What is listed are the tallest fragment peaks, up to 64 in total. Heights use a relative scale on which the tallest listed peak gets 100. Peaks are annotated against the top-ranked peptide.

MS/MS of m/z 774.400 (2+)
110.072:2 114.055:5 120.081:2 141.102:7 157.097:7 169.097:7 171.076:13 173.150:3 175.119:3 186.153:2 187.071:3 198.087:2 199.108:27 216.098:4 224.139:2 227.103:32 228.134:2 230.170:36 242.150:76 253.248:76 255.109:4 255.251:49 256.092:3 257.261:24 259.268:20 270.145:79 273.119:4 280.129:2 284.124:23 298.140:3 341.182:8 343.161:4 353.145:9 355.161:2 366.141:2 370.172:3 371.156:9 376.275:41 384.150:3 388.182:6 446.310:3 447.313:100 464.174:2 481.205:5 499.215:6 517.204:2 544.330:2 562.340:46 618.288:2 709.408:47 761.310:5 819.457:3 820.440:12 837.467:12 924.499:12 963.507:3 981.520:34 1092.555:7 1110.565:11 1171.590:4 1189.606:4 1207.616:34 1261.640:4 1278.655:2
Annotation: 376.275 y1, 447.313 y2, 562.340 y3, 709.408 y4, 837.467 y5, 924.499 y6, 981.520 y7, 1110.565 y8, 1207.616 y9, 1278.655 y10, 114.055 b1, 171.076 b2, 270.145 b3, 341.182 b4, 544.330 y3-18, 819.457 y5-18, 820.440 y5-17, 963.507 y7-18, 1092.555 y8-18, 1189.606 y9-18, 242.150 a3, 141.102 internal AP-28, 157.097 internal GV, 169.097 internal AP, 187.071 internal EG, 198.087 internal SQ-18, 199.108 internal PE-28, 216.098 internal SQ, 227.103 internal PE, 228.134 internal GVA, 255.109 internal GSQ-18, 273.119 internal GSQ, 280.129 internal APE-18, 284.124 internal PEG, 298.140 internal APE, 355.161 internal APEG, 371.156 internal PEGS, 499.215 internal PEGSQ, 120.081 immonium F, 230.170 intact tag
Interpretation: (ac)-AGVAPEGSQFDAK(tmt) - 0.99
Formula: C65[13C]4H107N16[15N]O23
Monoisotopic mass: 1546.7830 Da
Cleavages seen: 12 of 12
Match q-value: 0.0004
Organism: Pisum sativum
Residues the ladder does not order: none

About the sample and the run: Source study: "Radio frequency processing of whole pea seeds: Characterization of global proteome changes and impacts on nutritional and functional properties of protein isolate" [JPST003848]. Derived from Lathyrus oleraceus subsp. oleraceus. Sample details: material: seed protein isolate. The protease here was trypsin. Mass spectrometer: Q Exactive.